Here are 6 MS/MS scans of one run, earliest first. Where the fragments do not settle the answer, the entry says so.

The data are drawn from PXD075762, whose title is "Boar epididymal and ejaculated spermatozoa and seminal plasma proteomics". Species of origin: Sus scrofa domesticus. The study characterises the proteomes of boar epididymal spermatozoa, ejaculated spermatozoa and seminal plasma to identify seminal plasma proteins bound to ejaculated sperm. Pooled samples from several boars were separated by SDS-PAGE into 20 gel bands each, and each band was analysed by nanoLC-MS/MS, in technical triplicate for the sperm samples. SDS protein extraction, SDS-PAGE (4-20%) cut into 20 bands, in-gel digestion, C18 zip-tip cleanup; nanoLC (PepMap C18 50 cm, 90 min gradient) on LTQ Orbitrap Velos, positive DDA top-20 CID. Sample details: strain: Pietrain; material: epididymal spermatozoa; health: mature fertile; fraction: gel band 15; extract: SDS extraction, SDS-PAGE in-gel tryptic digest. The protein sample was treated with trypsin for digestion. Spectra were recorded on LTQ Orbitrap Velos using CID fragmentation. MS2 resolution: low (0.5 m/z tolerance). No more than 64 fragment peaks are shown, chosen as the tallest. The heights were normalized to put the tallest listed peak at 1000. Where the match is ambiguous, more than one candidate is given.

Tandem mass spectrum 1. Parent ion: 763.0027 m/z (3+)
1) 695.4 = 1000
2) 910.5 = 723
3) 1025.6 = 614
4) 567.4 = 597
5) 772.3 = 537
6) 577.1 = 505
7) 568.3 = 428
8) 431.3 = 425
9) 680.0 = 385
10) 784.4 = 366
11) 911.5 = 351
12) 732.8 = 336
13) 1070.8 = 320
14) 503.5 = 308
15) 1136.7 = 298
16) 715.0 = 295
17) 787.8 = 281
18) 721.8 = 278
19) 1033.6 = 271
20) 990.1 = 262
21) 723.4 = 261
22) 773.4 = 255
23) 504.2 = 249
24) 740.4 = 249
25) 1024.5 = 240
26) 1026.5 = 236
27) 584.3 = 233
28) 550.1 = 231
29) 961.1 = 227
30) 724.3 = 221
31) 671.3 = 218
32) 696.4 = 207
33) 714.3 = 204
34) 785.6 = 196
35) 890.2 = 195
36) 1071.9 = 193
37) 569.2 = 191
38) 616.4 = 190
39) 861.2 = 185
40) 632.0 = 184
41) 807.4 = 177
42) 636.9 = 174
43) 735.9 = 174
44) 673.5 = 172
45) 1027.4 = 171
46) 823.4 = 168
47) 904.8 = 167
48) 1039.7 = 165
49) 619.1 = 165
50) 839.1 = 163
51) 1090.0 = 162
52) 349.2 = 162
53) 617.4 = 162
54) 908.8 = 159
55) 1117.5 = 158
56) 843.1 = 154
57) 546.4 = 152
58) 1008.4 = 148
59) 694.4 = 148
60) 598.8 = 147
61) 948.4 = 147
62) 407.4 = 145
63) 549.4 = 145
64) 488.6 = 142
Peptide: C[+57.0215]LRGEGVC[+57.0215]TTQN[+0.9840]SQQC[+57.0215]M[+15.9949]LK
Confidence: good
Other candidates: C[+57.0215]LRGEGVC[+57.0215]TTQ[+0.9840]NSQQC[+57.0215]M[+15.9949]LK (speculative)
Positional isomers that this scan does not fully resolve.
Molecular formula: C88H151N29O34S4
Monoisotopic mass: 2285.9861 Da
Stretches of unproven order: C1-E5, C8-T9, M17-L18
Matched peaks under the best match: {"y5": 695.4, "y7": 910.5, "y8": 1025.6, "y4": 567.4, "b7": 772.3, "y9²⁺": 577.1, "y7+i": 911.5, "b13²⁺": 732.8, "b18²⁺": 1070.8, "b9": 1033.6, "b7+i": 773.4, "y8+i": 1026.5, "y5+i": 696.4, "b5": 616.4, "b15²⁺": 861.2, "b11²⁺": 632.0, "b6": 673.5, "y6": 823.4, "y3": 407.4}

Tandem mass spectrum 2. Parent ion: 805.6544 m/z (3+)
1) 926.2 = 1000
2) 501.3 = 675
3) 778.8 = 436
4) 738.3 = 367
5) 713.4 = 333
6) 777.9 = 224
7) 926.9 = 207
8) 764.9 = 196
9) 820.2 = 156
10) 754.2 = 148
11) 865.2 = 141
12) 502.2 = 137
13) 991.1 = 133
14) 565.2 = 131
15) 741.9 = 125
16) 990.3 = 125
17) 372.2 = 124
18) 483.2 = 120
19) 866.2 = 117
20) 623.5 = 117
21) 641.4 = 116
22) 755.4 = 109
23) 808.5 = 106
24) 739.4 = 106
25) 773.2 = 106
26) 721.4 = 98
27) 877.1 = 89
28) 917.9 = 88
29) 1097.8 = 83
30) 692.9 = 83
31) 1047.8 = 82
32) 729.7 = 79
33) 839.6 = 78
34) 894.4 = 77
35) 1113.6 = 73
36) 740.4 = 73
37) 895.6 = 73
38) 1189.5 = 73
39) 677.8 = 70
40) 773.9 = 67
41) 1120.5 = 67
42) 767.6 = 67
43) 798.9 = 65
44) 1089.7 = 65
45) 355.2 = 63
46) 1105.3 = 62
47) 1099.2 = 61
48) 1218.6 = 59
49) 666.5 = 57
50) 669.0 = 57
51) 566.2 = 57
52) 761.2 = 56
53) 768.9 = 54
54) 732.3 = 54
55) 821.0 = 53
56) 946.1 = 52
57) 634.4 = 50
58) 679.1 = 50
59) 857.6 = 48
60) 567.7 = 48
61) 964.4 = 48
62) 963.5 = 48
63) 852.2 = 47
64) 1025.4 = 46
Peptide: C[+39.9949]C[+57.0215]YRDGVC[+57.0215]YHQRPDENM[+15.9949]R
Confidence: fair
Matched peaks: {"b14²⁺": 926.2, "b5": 738.3, "b12²⁺": 820.2, "y4": 565.2, "b11²⁺": 741.9, "b15²⁺": 990.3, "b4": 623.5, "b5+i": 739.4, "b5-NH3": 721.4, "b16²⁺ or y16-H2O²⁺": 1047.8, "y13²⁺": 839.6, "b7": 894.4, "b10²⁺": 677.8, "y4+i": 566.2}

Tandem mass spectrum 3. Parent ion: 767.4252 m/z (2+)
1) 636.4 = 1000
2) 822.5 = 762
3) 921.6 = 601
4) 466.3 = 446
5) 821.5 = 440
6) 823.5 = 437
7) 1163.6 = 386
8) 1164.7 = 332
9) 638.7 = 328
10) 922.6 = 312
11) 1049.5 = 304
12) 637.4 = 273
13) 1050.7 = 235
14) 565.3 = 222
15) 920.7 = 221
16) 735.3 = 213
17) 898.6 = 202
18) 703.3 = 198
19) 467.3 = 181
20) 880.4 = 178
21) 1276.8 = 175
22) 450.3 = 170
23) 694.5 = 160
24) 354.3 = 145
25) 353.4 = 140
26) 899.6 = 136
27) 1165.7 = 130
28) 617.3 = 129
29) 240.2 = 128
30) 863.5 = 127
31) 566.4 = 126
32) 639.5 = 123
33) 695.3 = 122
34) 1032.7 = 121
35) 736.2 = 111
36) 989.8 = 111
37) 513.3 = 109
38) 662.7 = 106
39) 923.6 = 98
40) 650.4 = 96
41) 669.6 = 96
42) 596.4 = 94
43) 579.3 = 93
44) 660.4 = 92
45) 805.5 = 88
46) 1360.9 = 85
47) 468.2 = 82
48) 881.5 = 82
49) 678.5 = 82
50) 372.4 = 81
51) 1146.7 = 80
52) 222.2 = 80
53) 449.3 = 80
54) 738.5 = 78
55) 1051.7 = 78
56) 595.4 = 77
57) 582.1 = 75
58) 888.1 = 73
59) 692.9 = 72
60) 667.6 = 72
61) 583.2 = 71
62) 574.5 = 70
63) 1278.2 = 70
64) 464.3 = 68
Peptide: EKLNQVAN[+0.9840]AVYKR
Confidence: firm
Molecular formula: C67H112N20O21
Monoisotopic mass: 1532.8311 Da
Stretches of unproven order: E1-K2, A7-N8, Y11-R13
Matched peaks: {"y5": 636.4, "y7": 822.5, "y8": 921.6, "y3": 466.3, "y7+i": 823.5, "y10": 1163.6, "y10+i": 1164.7, "y11²⁺": 638.7, "y8+i": 922.6, "y9": 1049.5, "y5+i": 637.4, "y9+i": 1050.7, "y4": 565.3, "b8": 898.6, "b8-H2O": 880.4, "y11": 1276.8, "b3-NH3": 354.3, "b8+i": 899.6, "b2-H2O": 240.2, "b5-NH3": 596.4, "y7-NH3": 805.5, "y3-NH3": 449.3, "b5-H2O": 595.4, "y10²⁺": 582.1}

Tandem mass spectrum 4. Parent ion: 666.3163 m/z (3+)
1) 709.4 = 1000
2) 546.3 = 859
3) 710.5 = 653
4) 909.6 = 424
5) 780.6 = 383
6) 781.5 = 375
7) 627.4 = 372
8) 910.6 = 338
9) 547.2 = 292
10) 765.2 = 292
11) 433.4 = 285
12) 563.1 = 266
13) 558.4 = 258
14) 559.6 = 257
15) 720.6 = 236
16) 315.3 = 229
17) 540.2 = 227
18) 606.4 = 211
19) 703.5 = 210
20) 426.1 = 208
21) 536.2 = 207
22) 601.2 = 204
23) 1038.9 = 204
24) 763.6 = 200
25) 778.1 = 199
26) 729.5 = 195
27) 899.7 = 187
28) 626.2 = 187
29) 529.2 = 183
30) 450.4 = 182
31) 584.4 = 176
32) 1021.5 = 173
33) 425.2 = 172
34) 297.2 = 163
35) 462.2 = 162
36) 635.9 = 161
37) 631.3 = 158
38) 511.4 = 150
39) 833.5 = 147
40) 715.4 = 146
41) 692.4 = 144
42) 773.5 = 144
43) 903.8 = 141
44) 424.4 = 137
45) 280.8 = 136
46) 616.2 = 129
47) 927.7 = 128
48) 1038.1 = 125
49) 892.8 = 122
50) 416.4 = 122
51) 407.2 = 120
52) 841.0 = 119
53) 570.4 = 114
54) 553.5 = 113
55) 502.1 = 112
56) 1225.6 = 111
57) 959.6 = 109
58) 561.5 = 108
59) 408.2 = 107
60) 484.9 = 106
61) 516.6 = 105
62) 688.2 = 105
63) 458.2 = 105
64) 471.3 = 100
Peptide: EANKN[+0.9840]SKWEEAYINSGR
Confidence: fair
Other candidates: EAN[+0.9840]KNSKWEEAYINSGR (speculative)
Positional isomers that this scan does not fully resolve.
Matched peaks under the best match: {"y6": 709.4, "y5": 546.3, "y8": 909.6, "y7": 780.6, "b6-H2O": 627.4, "y5+i": 547.2, "y4": 433.4, "b5": 558.4, "y12²⁺": 720.6, "b3": 315.3, "y13²⁺": 778.1, "b3-H2O": 297.2, "y6-NH3": 692.4, "b7": 773.5, "b8": 959.6}

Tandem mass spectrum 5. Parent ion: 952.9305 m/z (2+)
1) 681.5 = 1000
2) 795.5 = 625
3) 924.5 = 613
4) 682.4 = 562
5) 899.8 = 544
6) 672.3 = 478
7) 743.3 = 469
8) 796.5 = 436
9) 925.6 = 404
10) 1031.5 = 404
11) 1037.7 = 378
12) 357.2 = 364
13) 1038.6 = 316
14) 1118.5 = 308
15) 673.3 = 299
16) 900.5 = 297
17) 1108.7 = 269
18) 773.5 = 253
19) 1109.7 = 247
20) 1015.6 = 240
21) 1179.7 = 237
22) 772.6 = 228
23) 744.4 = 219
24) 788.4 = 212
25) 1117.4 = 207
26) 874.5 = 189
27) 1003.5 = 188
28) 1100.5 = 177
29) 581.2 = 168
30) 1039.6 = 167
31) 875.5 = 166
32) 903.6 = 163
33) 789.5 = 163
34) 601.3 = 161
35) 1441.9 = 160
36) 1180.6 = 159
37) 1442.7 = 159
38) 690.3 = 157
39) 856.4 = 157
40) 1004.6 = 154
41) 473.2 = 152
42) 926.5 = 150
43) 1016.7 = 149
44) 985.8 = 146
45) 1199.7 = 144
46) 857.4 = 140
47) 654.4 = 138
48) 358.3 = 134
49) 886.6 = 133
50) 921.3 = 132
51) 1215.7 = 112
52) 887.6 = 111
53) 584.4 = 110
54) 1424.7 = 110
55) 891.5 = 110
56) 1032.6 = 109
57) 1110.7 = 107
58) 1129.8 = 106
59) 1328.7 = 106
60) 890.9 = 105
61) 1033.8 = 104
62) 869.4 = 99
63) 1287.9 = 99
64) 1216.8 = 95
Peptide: none found

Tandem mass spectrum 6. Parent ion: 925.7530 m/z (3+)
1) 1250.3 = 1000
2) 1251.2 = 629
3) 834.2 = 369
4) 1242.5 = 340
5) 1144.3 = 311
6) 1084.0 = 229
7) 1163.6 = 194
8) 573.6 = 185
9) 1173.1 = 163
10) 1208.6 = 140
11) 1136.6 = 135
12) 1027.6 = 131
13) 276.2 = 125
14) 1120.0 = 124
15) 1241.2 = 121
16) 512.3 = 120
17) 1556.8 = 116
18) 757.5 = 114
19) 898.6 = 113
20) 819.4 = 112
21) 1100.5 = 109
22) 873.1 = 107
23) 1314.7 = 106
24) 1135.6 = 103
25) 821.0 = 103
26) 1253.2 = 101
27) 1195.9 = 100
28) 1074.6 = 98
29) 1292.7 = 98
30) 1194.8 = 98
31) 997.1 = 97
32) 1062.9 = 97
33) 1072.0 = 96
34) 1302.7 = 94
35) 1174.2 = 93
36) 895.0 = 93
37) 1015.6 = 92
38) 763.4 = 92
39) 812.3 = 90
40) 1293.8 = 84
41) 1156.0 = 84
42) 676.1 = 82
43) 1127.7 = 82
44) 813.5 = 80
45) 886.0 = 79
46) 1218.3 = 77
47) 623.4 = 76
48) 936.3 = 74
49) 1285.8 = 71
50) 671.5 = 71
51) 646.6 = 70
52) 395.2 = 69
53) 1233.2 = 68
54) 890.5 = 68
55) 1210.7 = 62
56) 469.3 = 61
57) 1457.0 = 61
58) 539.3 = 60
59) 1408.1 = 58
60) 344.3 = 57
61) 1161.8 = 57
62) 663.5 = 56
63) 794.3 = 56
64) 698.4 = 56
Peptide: M[+15.9949]GAPDSGLAEYLFDKHTLGNENNQH picked at isotope +1
Confidence: good
Molecular formula: C118H176N34O42S
Monoisotopic mass: 2773.2402 Da
Stretches of unproven order: M1-G2, P4-D5, A9-Y11, L12-D14, H16-L18, G19-E21, N22-H25
Matched peaks: {"y22²⁺": 1250.3, "y14²⁺": 834.2, "y20²⁺": 1144.3, "y10": 1163.6, "b3": 276.2, "y22-H2O²⁺": 1241.2, "y4": 512.3, "y19²⁺": 1100.5, "y18²⁺": 1072.0, "y17²⁺": 1015.6, "y20³⁺": 763.4, "y7": 812.3, "b13-H2O²⁺": 676.1, "y5-H2O": 623.4, "y23²⁺": 1285.8, "y11²⁺": 646.6, "y7-H2O": 794.3}